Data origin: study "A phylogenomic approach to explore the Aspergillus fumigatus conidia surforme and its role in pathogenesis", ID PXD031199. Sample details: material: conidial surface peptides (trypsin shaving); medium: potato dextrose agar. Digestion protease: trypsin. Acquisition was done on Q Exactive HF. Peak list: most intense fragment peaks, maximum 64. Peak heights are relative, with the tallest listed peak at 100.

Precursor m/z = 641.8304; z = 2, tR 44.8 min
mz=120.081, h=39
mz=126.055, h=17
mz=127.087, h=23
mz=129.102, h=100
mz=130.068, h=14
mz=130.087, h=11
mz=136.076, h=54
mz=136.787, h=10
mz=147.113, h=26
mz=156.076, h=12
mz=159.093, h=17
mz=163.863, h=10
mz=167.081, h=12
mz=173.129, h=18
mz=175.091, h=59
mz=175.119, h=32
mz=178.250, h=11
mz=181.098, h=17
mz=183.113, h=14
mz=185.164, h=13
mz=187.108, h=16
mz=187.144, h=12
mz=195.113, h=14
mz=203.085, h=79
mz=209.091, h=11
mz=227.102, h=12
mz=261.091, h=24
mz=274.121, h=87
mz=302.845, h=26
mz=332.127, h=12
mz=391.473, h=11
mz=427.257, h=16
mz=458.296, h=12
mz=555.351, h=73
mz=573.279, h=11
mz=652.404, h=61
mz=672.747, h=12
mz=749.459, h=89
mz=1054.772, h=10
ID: MAAMEPPPPTLK 0.99
PTMs: none | Calculated mass: 1281.6461 Da | Precursor error: +0.1 ppm | Share of listed intensity explained: 61% | Neutral mass: 1281.646 Da
Interpreted peaks:
y1-H2O: 129.102
y1-NH3: 130.087
y1: 147.113
a2: 175.091
int. PP: 195.113
b2: 203.085
int. EP-H2O: 209.091
int. EP: 227.102
int. ME: 261.091
b3: 274.121
int. AME: 332.127
y4: 458.296
y5: 555.351
y6: 652.404
y7: 749.459